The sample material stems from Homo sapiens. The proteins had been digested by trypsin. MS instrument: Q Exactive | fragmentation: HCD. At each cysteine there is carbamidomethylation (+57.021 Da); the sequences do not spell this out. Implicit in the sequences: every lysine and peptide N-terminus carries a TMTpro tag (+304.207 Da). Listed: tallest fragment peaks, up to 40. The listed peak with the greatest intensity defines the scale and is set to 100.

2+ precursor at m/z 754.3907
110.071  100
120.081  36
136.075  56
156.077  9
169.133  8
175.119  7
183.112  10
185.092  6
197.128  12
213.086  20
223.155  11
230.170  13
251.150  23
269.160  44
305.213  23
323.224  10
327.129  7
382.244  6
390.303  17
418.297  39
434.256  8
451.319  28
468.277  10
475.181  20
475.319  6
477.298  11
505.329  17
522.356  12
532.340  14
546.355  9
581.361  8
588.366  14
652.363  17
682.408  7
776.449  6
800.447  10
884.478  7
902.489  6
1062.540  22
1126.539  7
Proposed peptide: ISM(ox)PDFDLHL, probability 0.99
Modified residues: oxidation on M3
Elemental formula: C62[13C]7H107N13[15N]2O20S
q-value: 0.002
Protein's organism: Homo sapiens
Assignments:
m/z 110.071: imm H
m/z 120.081: imm F
m/z 185.092: int. PD-CO
m/z 213.086: int. PD
m/z 251.150: y_2-H2O+
m/z 269.160: y_2+
m/z 305.213: intact tag
m/z 382.244: y_3+
m/z 390.303: a_1+
m/z 418.297: b_1+
m/z 475.181: int. PDFD
m/z 505.329: b_2+
m/z 588.366: b_3-CH4SO+
m/z 652.363: b_3+
m/z 800.447: b_5-CH4SO+
m/z 1062.540: b_7-CH4SO+
m/z 1126.539: b_7+